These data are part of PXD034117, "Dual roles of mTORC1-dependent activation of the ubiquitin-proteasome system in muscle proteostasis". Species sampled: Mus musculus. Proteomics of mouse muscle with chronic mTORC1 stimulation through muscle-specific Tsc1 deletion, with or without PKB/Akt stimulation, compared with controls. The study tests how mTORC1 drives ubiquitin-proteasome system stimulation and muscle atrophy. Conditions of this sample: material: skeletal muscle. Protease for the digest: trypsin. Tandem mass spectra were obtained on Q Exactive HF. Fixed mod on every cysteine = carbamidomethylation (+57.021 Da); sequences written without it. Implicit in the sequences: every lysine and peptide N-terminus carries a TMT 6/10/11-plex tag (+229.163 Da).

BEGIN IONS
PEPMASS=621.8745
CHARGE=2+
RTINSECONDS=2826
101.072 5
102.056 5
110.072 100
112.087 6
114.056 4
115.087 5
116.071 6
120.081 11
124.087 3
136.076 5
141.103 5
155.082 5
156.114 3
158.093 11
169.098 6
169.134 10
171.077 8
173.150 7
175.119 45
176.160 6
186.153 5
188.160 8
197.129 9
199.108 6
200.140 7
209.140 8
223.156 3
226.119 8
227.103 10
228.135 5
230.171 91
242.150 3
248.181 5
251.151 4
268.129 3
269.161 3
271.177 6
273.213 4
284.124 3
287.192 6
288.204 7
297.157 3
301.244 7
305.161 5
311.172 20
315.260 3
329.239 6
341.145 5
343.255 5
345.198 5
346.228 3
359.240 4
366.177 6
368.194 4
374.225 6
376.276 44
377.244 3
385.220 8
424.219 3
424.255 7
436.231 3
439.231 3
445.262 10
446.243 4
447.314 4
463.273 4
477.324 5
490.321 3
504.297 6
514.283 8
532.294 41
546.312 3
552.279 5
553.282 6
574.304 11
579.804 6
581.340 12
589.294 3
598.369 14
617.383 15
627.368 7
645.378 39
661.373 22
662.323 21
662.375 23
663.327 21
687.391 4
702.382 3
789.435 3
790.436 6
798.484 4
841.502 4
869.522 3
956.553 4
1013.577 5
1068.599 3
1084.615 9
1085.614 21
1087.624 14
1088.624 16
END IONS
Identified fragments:
mz,ion
112.087,Imm-R-NH3
158.093,y1-NH3
175.119,y1
230.171,tag ion
271.177,y2-NH3
287.192,b1
288.204,y2
311.172,internal PVN
346.228,a2
374.225,b2
385.220,y3-NH3
424.255,internal IPVN
445.262,b3
504.297,a4
514.283,b4-H2O
532.294,b4
581.340,y5-NH3
598.369,y5
617.383,a5
627.368,b5-H2O
645.378,b5
798.484,y7
841.502,b7
869.522,y8
956.553,y9
Ranking:
1. GSASIPVNLR: secure
Mods: only the fixed ones
Chemical formula: C51[13C]4H96N15[15N]O16
Monoisotopic mass: 1241.7295 Da
Error: +4.0 ppm
Explained intensity: 38%
Bond coverage: 8 of 9
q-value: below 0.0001
Protein match: Glutamyl aminopeptidase (Enpep, P16406)
Species: Mus musculus